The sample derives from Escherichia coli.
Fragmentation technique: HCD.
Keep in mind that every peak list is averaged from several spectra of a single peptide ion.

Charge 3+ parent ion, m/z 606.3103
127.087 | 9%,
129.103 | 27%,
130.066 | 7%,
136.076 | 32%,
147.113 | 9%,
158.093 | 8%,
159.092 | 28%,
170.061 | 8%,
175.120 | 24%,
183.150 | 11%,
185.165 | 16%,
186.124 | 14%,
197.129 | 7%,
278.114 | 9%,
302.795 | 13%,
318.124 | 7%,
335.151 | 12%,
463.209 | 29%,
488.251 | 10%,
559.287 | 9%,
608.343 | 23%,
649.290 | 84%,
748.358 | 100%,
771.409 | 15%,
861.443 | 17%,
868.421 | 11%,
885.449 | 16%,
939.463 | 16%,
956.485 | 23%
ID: E(pyro)TGKPIYNAIVWQC(cam)R [0.99]
Modifications: cyclisation to pyroglutamate on E1 and carbamidomethylation on C14
Source protein: Glycerol kinase (glpK, P0A6F3)
Residues: 93-107
Taxon: Escherichia coli
Fragment assignments:
127.087 | 9% <unknown>,
129.103 | 27% <unknown>,
130.066 | 7% <unknown>,
136.076 | 32% <imm Y>,
147.113 | 9% <unknown>,
158.093 | 8% <y1-NH3>,
159.092 | 28% <imm W>,
170.061 | 8% <unknown>,
175.120 | 24% <y1>,
183.150 | 11% <unknown>,
185.165 | 16% <unknown>,
186.124 | 14% <internal GK>,
197.129 | 7% <unknown>,
278.114 | 9% <internal YN>,
302.795 | 13% <unknown>,
318.124 | 7% <y2-NH3>,
335.151 | 12% <y2>,
463.209 | 29% <y3>,
488.251 | 10% <internal PIYN>,
559.287 | 9% <internal PIYNA>,
608.343 | 23% <b6>,
649.290 | 84% <y4>,
748.358 | 100% <y5>,
771.409 | 15% <b7>,
861.443 | 17% <y6>,
868.421 | 11% <b8-NH3>,
885.449 | 16% <b8>,
939.463 | 16% <b9-NH3>,
956.485 | 23% <b9>